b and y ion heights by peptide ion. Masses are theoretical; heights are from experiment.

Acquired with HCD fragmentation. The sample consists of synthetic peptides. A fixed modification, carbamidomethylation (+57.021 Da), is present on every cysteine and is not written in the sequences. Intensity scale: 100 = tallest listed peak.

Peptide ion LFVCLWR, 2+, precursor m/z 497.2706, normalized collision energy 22
175.119 4 y1
261.160 60 b2
317.660 1 y4++
360.228 8 b3
361.198 8 y2
367.194 21 y5++
440.729 12 y6++
474.282 8 y3
520.259 3 b4
633.343 2 b5
634.313 44 y4
733.381 100 y5
819.422 1 b6
880.450 17 y6

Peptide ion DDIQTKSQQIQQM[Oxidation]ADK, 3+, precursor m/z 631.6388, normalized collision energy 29
147.113 30 y1
231.061 48 b2
333.177 7 y3
344.145 33 b3
458.722 4 b8++
480.212 19 y4
522.751 15 b9++
608.271 37 y5
660.832 30 y11++
701.346 7 b6
711.356 100 y12++
736.329 67 y6
775.386 78 y13++
831.928 37 y14++
849.413 41 y7
916.437 7 b8
977.472 15 y8
1044.496 22 b9
1192.563 22 y10

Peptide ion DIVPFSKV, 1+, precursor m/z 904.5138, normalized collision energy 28
229.118 8 b2
246.181 5 y2
328.187 4 b3
333.213 12 y3
425.239 3 b4
480.282 2 y4
577.334 100 y5
659.340 3 b6
676.403 8 y6
789.487 2 y7

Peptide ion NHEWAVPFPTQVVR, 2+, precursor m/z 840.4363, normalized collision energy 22
175.119 2 y1
252.109 18 b2
381.152 18 b3
567.231 10 b4
638.268 18 b5
699.415 6 y6
737.337 70 b6
783.415 4 y13++
834.389 2 b7
943.536 100 y8
981.458 4 b8
1042.604 14 y9
1113.641 13 y10
1299.721 11 y11
1428.763 8 y12